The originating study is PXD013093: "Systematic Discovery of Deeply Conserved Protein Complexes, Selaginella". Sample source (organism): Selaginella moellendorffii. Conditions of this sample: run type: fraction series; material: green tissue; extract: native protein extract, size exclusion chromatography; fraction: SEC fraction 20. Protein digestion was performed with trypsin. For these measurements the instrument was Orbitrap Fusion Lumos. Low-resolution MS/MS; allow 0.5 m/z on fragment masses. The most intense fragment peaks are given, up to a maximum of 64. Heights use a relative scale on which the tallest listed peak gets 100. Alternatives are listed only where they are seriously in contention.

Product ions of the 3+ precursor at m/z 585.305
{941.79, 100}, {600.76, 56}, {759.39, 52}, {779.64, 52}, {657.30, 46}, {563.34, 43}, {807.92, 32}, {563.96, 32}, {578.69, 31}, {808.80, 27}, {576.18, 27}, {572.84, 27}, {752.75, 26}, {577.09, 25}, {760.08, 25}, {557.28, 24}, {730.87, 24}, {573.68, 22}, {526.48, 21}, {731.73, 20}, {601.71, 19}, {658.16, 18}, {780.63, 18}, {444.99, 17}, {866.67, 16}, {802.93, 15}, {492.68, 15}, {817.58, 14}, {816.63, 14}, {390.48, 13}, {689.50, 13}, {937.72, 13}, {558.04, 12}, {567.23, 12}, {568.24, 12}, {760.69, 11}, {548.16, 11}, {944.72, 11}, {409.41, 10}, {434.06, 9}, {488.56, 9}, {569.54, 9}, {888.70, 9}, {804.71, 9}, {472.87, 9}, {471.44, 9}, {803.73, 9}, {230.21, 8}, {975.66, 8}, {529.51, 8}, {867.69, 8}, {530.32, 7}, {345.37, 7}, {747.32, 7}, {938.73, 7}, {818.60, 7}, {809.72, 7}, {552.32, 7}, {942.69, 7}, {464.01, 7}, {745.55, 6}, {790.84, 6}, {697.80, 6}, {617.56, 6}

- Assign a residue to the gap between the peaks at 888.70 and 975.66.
  The residue matching the gap of 86.96 is serine (S), residue mass 87.03.

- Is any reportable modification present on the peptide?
  No modification to report.

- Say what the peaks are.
  569.54 y5
779.64 y7
390.48 y7(2+)
866.67 y8
434.06 y8(2+)
937.72 y9
752.75 y14(2+)
526.48 b5
689.50 b6
345.37 b6(2+)
817.58 b7
409.41 b7(2+)
888.70 b8
444.99 b8(2+)
975.66 b9
488.56 b9(2+)
697.80 b13(2+)
747.32 b14(2+)
804.71 b15(2+)
552.32 y5-NH3
780.63 y7 iso1
818.60 b7 iso1
867.69 y8 iso1
938.73 y9 iso1

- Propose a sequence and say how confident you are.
  HLGAFYQASPIAHVDK
Posterior probability: 0.99

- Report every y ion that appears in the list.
  y5, y7, y8, y9 and y14.

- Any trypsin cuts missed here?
  Missed sites: 0.

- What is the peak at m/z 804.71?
  The peak at m/z 804.71 comes from b15(2+), that is, the first 15 residues (HLGAFYQASPIAHVD), charge 2+.